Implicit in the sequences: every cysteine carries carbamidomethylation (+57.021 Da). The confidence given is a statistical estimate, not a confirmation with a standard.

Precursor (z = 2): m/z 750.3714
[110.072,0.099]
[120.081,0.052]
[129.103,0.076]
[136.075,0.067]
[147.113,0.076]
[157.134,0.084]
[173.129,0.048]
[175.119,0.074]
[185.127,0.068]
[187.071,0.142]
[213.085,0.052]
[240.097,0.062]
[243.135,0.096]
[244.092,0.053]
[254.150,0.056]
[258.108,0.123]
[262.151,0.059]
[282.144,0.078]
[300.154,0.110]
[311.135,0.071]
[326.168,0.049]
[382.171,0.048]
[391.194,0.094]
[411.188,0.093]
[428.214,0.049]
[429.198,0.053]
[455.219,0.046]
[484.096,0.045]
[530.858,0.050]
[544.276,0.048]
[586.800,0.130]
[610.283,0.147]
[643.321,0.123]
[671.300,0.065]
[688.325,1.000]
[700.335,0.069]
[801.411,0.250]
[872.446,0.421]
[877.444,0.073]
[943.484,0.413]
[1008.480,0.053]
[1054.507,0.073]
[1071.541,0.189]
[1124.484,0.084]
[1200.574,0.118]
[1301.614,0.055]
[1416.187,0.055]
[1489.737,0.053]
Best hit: EGLEQAALPAEESR - 99%
Formula: C62H102N18O25; Source protein: Thioredoxin-related transmembrane protein 4 (Tmx4, Q8C0L0); Position in protein: 21-34; Termini: one end was not made by the enzyme; Residues the ladder does not order: E1-G2, P9-E11
Matched peaks: 157.134 is int(AL-CO), 175.119 is y1, 185.127 is int(AL), 187.071 is b2, 240.097 is int(EQ-H2O), 243.135 is int(LE), 258.108 is int(EQ), 262.151 is y2, 282.144 is b3-H2O, 300.154 is b3, 391.194 is y3, 411.188 is b4-H2O, 428.214 is y8-NH3 2+, 429.198 is b4, 610.283 is b6-H2O, 671.300 is y6-NH3, 688.325 is y6, 801.411 is y7, 872.446 is y8, 943.484 is y9, 1054.507 is y10-NH3, 1071.541 is y10, 1200.574 is y11

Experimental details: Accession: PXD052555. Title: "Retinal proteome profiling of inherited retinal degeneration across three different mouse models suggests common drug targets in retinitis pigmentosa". Sample: Mus musculus. Frozen retinas ground in liquid nitrogen, lysed in SDC buffer, reduced with TCEP, alkylated with chloroacetamide, digested with Lys-C and trypsin, desalted on C18; label-free DDA LC-MS/MS on Q Exactive, MaxQuant/MaxLFQ quantification. Conditions of this sample: material: retina; genotype: Pde6b rd10 homozygous; health: retinitis pigmentosa model; time: postnatal day 38; setting: dark rearing to postnatal day 28, then cyclic light rearing for 9 days; sex: male. The sample was digested using trypsin. Instrument = Q Exactive; fragmentation = HCD.